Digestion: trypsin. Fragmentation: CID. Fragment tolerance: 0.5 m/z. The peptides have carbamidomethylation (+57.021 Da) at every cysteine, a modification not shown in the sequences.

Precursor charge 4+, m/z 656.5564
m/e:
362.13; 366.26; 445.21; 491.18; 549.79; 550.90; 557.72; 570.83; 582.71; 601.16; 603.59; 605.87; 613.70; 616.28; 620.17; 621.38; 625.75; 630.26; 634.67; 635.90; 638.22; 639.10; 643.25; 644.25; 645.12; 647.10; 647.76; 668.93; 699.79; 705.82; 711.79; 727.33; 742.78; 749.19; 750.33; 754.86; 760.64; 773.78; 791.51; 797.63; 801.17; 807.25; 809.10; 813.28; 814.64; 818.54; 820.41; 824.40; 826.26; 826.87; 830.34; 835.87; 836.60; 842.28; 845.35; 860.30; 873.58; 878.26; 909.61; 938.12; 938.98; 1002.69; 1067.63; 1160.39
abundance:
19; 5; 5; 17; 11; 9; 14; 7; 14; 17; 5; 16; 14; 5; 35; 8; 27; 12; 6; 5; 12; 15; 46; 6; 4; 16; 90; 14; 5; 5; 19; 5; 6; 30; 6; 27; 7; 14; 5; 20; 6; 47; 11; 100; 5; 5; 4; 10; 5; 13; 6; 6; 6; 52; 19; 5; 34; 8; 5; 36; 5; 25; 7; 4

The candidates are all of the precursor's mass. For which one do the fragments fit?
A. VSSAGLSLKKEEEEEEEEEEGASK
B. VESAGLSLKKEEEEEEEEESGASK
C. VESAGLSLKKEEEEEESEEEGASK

The answer is A. b and y ions matched: 23 for A, 13 for B and 21 for C.

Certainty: 99%
Explained peaks:
* 362.13 = y4
* 491.18 = y5
* 620.17 = y6
* 749.19 = y7
* 878.26 = y8
* 826.87 = y14++
* 813.28 = y22+++
* 842.28 = y23+++
* 809.10 = b15++
* 873.58 = b16++
* 582.71 = b16+++
* 938.12 = b17++
* 625.75 = b17+++
* 711.79 = b19+++
* 773.78 = b21+++
* 797.63 = b22+++
* 860.30 = y8-H2O
* 750.33 = y7 isotope